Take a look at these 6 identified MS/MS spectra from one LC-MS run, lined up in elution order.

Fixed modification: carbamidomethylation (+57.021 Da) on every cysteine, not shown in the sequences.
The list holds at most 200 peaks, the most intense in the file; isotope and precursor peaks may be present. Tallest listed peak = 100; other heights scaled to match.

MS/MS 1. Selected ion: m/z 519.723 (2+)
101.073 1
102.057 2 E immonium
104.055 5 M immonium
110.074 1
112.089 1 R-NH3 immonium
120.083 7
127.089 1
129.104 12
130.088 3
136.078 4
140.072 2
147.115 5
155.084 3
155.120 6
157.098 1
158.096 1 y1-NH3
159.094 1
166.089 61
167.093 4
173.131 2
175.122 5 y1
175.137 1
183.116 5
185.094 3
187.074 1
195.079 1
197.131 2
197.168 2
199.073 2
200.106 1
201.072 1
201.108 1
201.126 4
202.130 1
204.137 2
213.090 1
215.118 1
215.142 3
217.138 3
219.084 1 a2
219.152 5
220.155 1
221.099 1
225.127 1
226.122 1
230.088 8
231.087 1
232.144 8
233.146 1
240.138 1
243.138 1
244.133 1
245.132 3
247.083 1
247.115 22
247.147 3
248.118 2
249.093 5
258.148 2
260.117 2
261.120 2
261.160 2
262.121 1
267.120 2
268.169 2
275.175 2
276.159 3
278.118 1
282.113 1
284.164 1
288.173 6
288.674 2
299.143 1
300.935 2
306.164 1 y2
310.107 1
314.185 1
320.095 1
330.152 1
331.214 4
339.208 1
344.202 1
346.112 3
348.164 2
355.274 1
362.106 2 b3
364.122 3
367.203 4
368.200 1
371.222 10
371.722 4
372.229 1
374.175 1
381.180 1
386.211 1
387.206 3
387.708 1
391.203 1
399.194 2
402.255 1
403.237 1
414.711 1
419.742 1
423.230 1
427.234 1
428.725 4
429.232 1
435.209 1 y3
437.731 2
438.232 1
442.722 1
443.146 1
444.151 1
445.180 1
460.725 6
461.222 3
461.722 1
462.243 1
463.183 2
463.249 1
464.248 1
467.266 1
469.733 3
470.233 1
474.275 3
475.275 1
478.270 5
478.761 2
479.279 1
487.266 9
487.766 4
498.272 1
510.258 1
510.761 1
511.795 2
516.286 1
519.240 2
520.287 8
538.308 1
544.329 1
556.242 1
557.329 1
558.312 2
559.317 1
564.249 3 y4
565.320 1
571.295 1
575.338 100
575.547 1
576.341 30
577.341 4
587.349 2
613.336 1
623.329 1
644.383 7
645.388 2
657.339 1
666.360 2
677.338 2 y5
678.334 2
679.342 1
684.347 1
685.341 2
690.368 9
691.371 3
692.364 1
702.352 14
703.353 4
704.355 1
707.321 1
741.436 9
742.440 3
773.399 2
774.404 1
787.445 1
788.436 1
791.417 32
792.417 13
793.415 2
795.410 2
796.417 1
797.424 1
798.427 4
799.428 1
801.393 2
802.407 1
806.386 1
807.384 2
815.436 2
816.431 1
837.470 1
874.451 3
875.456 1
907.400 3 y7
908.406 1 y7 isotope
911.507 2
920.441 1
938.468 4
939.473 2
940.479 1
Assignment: MDDLEEMR (0.90)
Calculated monoisotopic mass: 1037.4158 Da; Cleavages seen: 6 of 7

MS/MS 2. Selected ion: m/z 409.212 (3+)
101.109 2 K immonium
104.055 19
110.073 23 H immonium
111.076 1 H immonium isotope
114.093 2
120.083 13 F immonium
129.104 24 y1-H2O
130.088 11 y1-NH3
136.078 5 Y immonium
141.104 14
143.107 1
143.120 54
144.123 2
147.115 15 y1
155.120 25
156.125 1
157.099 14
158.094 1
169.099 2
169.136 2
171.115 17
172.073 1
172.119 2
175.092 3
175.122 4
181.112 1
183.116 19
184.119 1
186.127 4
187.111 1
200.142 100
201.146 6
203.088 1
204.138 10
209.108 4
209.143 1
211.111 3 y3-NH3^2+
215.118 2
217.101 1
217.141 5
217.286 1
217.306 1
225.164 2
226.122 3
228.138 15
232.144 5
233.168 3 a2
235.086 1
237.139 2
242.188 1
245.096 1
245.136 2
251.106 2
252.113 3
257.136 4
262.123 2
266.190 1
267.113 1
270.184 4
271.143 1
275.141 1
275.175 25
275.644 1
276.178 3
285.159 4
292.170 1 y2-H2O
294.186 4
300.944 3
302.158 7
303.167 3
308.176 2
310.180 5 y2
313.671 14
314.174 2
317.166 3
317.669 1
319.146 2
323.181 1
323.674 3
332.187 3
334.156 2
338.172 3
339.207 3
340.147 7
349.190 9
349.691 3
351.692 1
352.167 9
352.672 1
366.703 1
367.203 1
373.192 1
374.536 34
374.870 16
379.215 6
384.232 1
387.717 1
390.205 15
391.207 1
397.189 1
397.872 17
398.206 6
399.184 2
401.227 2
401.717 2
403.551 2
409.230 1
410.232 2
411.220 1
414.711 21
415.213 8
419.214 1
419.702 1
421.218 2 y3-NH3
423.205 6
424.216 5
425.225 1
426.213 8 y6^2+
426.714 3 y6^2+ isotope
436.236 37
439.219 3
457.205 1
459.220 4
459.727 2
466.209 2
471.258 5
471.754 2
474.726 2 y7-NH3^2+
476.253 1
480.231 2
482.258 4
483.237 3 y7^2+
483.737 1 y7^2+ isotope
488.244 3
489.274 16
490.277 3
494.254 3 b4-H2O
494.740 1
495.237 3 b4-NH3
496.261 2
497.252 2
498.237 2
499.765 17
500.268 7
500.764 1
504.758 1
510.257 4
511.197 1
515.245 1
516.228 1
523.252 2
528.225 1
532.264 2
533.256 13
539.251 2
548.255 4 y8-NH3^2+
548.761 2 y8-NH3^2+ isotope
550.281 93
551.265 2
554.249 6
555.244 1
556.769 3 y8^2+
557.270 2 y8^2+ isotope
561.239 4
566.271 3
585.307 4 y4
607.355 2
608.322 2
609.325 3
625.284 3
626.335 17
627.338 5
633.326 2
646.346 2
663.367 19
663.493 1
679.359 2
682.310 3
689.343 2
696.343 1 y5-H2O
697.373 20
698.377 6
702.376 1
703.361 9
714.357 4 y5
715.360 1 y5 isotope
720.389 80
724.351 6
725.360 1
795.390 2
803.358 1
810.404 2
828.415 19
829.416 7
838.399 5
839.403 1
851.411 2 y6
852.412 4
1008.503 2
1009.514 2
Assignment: LFNHEFQYK (0.90)
Calculated monoisotopic mass: 1224.5928 Da; Cleavages seen: 7 of 8; From protein: Septation ring formation regulator EzrA (ezrA, A0AAW8RAJ8)
Likely also present: NIGIMAHVDAGK (3+), giving 204.138 is y2, 228.138 is b2, 275.175 is y3, 285.159 is b3, 390.205 is y4, 489.274 is y5, 626.335 is y6, 697.373 is y7, 828.415 is y8

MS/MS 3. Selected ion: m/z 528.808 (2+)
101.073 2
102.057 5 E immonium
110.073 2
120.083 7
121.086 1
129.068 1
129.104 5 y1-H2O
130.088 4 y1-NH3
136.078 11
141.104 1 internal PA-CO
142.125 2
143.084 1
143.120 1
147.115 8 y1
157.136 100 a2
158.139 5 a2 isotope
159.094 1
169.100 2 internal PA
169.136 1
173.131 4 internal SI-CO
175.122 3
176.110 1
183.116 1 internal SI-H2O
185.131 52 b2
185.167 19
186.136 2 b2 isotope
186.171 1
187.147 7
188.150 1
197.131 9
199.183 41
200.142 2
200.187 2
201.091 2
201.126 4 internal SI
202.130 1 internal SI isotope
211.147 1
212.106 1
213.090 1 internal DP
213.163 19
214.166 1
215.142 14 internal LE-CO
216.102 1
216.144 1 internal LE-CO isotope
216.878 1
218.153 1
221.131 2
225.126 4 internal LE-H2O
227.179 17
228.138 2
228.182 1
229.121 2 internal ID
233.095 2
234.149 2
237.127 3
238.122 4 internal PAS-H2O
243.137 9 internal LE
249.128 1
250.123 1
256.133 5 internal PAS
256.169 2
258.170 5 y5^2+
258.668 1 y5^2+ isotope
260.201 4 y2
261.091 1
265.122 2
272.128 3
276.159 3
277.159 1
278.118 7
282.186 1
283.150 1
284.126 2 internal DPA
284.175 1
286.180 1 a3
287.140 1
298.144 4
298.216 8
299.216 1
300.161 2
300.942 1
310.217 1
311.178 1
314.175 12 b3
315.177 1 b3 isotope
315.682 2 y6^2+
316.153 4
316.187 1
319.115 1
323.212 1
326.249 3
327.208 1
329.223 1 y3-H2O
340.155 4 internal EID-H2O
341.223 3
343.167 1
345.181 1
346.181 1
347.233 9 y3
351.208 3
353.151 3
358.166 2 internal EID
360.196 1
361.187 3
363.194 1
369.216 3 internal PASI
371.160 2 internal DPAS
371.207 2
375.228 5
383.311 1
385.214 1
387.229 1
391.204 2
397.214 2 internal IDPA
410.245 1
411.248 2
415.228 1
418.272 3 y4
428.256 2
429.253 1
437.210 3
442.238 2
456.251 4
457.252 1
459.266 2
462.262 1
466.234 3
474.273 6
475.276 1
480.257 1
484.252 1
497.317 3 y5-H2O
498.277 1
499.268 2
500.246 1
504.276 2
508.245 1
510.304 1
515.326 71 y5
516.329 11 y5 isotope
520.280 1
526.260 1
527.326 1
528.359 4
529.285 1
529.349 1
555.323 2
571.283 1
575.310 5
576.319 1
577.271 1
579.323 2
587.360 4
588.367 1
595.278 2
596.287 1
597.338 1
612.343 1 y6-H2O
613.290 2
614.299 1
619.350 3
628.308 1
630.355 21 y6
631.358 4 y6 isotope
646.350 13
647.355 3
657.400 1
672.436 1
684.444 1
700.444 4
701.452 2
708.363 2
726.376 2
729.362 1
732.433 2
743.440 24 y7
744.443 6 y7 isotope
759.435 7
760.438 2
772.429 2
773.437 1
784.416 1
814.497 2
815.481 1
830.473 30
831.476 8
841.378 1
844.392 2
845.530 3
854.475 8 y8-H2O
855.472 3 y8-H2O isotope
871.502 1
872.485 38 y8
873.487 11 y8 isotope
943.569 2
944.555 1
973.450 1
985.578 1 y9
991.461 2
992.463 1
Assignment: ALEIDPASIK (0.99)
Calculated monoisotopic mass: 1055.5863 Da; Cleavages seen: 9 of 9; From protein: ABC transporter substrate-binding protein (CKN69_12785, A0A7Z8CX31)
Likely also present: LIAIAAEVEK (2+), giving 227.179 is b2, 276.159 is y2, 298.216 is b3, 375.228 is y3, 504.276 is y4, 575.310 is y5, 646.350 is y6, 759.435 is y7, 830.473 is y8

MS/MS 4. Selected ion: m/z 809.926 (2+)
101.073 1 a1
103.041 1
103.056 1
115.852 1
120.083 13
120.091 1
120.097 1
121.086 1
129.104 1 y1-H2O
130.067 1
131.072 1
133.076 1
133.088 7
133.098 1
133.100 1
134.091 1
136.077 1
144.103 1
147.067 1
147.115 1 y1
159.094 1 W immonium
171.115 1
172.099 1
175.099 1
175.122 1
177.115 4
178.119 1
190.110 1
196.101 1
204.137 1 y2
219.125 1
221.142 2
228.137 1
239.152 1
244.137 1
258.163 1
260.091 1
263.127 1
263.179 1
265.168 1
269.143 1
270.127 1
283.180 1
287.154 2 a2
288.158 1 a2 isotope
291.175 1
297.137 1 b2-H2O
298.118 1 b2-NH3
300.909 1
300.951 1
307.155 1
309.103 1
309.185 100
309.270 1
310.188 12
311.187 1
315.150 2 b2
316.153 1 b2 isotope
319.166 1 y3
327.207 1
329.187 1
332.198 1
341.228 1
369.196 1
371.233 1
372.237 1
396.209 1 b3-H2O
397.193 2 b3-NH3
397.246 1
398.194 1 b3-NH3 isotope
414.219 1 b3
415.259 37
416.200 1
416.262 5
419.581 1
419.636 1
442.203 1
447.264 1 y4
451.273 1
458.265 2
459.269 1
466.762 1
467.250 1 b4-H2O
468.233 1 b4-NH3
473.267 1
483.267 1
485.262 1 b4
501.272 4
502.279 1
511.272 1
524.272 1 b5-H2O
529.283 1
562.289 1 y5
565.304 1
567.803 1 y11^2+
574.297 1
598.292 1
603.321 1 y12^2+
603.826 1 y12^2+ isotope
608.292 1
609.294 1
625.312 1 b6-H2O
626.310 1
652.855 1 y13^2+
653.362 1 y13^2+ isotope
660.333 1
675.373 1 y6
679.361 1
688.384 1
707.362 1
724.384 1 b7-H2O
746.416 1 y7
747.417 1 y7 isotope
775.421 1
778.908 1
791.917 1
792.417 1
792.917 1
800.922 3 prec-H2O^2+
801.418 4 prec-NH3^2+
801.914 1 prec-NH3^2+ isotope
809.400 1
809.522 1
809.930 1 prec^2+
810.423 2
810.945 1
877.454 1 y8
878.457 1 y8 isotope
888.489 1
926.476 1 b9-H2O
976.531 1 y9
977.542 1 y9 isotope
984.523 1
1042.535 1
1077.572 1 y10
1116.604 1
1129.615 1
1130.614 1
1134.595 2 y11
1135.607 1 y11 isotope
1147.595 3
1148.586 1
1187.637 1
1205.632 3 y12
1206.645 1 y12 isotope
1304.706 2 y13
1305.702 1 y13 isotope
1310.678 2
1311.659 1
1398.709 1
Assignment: QWVAGTVMALDKDGK (0.90)
Calculated monoisotopic mass: 1617.8185 Da; Cleavages seen: 13 of 14; From protein: Nudix hydrolase domain-containing protein (CKN69_05270, A0A4R9CIV7)

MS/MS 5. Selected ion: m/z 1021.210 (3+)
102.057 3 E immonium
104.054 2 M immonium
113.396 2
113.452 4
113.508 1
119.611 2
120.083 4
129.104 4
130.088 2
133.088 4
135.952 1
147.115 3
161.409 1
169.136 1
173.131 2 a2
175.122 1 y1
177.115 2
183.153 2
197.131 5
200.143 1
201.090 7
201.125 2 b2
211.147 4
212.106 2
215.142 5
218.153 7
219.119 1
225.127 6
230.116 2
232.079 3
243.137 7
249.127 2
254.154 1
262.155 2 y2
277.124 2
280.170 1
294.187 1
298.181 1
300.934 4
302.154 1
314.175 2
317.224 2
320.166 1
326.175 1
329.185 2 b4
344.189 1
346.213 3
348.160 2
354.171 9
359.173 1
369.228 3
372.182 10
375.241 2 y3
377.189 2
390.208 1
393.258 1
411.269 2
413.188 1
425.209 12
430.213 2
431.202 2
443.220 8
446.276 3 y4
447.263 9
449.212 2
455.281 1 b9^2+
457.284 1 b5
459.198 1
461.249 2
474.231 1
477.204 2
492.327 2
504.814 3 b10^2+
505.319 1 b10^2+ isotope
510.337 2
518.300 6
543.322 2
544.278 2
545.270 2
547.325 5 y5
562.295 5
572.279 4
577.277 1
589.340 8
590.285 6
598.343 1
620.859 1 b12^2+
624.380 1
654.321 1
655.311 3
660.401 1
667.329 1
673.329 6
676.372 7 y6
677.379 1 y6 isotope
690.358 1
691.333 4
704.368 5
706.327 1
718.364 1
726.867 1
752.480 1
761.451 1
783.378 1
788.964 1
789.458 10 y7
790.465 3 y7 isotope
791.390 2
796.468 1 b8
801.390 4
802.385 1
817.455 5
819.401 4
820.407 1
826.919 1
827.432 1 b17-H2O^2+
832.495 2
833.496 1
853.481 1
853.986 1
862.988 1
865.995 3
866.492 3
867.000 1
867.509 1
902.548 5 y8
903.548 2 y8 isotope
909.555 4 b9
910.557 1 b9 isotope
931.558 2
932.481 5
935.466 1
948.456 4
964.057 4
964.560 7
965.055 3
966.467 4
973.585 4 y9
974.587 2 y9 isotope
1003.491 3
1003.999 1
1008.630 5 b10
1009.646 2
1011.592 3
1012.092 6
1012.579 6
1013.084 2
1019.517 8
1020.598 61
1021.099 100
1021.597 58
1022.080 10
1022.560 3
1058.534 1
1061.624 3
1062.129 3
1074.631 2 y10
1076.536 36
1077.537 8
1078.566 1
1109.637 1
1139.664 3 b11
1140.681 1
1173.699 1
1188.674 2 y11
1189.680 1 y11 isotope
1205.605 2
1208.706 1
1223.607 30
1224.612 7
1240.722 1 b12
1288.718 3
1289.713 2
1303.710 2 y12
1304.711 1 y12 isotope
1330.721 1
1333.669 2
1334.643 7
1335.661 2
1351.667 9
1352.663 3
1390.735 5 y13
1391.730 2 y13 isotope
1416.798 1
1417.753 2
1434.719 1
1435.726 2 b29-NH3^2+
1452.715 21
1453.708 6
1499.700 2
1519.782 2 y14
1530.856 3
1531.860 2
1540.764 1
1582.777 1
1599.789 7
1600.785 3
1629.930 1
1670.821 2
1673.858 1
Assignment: SIGAKPIEIVMTSGGTESDNTAIIETALSR (0.90)
Calculated monoisotopic mass: 3060.5649 Da; Cleavages seen: 22 of 29
Likely also present: ELEAFTQFGSDLDAATQAK (2+), giving 147.115 is y1, 218.153 is y2, 243.137 is b2, 346.213 is y3, 372.182 is b3, 443.220 is b4, 447.263 is y4, 518.300 is y5, 589.340 is y6, 590.285 is b5, 704.368 is y7, 817.455 is y8, 819.401 is b7, 932.481 is y9, 966.467 is b8, 1019.517 is y10, 1076.536 is y11, 1223.607 is y12, 1351.667 is y13, 1452.715 is y14, 1599.789 is y15, 1670.821 is y16

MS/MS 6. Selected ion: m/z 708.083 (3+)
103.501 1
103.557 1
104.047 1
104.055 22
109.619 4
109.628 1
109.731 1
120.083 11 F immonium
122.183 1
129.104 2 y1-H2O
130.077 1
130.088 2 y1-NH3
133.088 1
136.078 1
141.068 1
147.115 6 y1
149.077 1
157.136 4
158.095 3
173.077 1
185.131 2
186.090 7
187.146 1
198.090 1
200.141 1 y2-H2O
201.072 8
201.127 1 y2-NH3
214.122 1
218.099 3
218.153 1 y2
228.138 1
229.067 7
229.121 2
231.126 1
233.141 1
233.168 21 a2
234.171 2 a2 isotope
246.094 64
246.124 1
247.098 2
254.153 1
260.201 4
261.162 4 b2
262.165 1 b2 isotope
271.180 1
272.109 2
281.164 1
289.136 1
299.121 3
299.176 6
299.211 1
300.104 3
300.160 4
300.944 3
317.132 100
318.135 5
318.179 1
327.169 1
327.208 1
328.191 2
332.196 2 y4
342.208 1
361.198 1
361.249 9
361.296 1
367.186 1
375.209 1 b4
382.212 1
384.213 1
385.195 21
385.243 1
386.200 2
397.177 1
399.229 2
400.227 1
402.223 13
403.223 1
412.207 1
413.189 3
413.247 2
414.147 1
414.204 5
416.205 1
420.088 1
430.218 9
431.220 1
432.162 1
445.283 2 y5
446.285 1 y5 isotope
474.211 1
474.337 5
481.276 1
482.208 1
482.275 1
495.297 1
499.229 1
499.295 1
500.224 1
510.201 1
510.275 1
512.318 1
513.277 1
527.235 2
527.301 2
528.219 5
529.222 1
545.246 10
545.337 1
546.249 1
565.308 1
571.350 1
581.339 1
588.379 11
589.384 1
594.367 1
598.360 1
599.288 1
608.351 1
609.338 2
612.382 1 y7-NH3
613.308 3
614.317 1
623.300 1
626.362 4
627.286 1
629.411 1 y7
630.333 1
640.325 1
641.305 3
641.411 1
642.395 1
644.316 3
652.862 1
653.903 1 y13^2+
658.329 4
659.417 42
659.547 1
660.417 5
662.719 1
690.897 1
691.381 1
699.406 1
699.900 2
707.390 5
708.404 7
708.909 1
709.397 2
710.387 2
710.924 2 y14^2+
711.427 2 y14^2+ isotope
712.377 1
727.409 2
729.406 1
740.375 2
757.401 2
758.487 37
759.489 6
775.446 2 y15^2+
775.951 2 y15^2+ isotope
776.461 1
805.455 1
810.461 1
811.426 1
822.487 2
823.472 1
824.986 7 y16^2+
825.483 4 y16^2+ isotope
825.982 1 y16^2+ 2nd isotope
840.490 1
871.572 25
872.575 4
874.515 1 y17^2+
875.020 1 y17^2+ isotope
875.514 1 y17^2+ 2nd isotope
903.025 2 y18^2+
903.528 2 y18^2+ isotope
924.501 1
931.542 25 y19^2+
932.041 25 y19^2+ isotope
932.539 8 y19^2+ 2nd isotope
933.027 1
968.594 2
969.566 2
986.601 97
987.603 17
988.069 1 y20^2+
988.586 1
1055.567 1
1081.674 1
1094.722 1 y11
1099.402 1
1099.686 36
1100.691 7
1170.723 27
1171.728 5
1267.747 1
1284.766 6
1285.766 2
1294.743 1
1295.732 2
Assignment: FIGGVVENPDRPLVAILGGAK (0.90)
Calculated monoisotopic mass: 2121.1946 Da; Cleavages seen: 14 of 20; From protein: Phosphoglycerate kinase (pgk, A0A5F0N648)
Likely also present: MNAIDLVANLTLK (2+), giving 246.094 is b2, 260.201 is y2, 317.132 is b3, 361.249 is y3, 430.218 is b4, 474.337 is y4, 545.246 is b5, 588.379 is y5, 658.329 is b6, 659.417 is y6, 757.401 is b7, 758.487 is y7, 871.572 is y8, 986.601 is y9, 1055.567 is b10, 1099.686 is y10, 1170.723 is y11, 1284.766 is y12

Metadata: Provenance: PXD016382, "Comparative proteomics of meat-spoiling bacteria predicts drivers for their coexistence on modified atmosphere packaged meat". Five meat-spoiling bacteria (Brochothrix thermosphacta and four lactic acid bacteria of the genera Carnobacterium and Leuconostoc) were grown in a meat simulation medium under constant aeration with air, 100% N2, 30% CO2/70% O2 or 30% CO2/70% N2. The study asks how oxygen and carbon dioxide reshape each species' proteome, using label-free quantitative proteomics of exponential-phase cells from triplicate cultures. Recorded for this sample: material: bacterial cells; medium: meat simulation medium; time: exponential growth phase. Proteolysis was carried out with trypsin. Spectra were acquired by HCD fragmentation; the instrument was Q Exactive HF-X.